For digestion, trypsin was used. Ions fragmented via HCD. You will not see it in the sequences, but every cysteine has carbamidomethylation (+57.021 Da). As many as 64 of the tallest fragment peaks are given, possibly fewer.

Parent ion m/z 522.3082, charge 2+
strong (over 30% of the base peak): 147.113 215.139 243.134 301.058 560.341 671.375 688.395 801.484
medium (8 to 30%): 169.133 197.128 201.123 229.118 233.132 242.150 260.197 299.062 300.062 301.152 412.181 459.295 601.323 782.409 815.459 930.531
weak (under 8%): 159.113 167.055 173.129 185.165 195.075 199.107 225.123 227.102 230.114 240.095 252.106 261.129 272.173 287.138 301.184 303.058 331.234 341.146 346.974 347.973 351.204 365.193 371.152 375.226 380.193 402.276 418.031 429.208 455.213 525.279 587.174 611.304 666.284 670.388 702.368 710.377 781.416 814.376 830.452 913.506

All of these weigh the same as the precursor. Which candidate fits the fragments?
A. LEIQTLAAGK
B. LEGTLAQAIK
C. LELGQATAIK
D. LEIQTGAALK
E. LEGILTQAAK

D: LEIQTGAALK. Totals of matched b and y ions: 7 for A, 7 for B, 7 for C, 10 for D and 4 for E.

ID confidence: 99%
Peaks accounted for:
| m/z | ion |
|---|---|
| 215.139 | a2+ |
| 243.134 | b2+ |
| 801.484 | y8+ |
| 560.341 | y6+ |
| 671.375 | y7-NH3+ |
| 688.395 | y7+ |
| 147.113 | y1+ |
| 930.531 | y9+ |
| 459.295 | y5+ |
| 242.150 | int(IQ) |
| 260.197 | y2+ |
| 301.152 | int(TGAA) |
| 225.123 | b2-H2O+ |
| 670.388 | y7-H2O+ |
| 913.506 | y9-NH3+ |
| 230.114 | int(QT) |
| 402.276 | y4+ |
| 331.234 | y3+ |
| 287.138 | int(QTG) |